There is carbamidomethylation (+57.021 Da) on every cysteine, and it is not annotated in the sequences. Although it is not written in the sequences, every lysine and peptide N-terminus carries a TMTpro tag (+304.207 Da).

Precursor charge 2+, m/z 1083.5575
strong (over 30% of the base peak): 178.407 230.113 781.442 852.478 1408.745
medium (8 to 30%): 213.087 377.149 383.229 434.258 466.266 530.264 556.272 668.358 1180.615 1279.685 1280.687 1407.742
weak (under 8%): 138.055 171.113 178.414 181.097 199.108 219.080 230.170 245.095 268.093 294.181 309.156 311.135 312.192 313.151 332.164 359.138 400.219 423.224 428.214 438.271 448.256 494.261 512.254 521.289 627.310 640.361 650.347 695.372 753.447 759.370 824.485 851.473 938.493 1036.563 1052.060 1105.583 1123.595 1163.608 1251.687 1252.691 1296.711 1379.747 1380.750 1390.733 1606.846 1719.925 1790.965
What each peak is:
852.48  b(5)
230.11  y(2)
781.44  b(4)
1408.75  b(11) M+1
1407.74  b(11)
1280.69  b(10) M+1
668.36  b(3)
1279.69  b(10)
377.15  y(3)
556.27  PSSGVQ internal
530.26  PTLAM(ox) internal
383.23  PTLA internal
1180.62  b(9)
434.26  b(1)
213.09  y(2)-NH3
759.37  y(7)
181.10  PT-H2O internal
521.29  b(2)
294.18  PTL-H2O internal
1036.56  b(7)
359.14  y(3)-H2O
313.15  y(3)-CH4SO
1123.60  b(8)
312.19  PTL internal
753.45  a(4)
199.11  PT internal
640.36  a(3)
428.21  PSSGV internal
1252.69  a(10) M+1
1380.75  a(11) M+1
695.37  y(7)-CH4SO
245.10  M(ox)P internal
1379.75  a(11)
650.35  b(3)-H2O
171.11  PT-CO internal
824.49  a(5)
332.16  LAM(ox) internal
1251.69  a(10)
1105.58  b(8)-H2O
219.08  AM(ox) internal
Best candidate: ESFLAPSSGVQPTLAM(ox)PN
Est. probability: 99%
Lower-ranked matches: none close
Mods: oxidation on M16
Formula: C89[13C]7H153N21[15N]2O31S
Calculated mass: 2165.0999 Da
Mass error: +0.2 ppm
Matched intensity: 83%
Backbone bonds with an ion: 12 of 17
Protein match: Desmoglein-2 (DSG2, Q14126)
Position in protein: 1020-1037
Measured neutral mass: 2165.100 Da
Residues the ladder does not order: P6-S7, P12-A15, P17-N18

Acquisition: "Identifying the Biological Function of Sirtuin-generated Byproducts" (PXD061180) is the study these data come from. The sample was obtained from Homo sapiens. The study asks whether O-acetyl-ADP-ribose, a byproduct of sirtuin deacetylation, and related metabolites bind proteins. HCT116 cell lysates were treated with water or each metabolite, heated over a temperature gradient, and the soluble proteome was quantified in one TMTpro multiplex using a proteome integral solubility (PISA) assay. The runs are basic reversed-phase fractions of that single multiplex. Experimental condition: strain: HCT116; material: cell lysate; extract: soluble fraction after 48-58 °C heat gradient; multiplexed treatments: water control, O-acetyl-ADP-ribose, ADP-ribose, nicotinamide, NAD, AMP (1 mM each). Digestion protease: trypsin. Peptides were fragmented with HCD and the spectra were recorded on Orbitrap Fusion Lumos.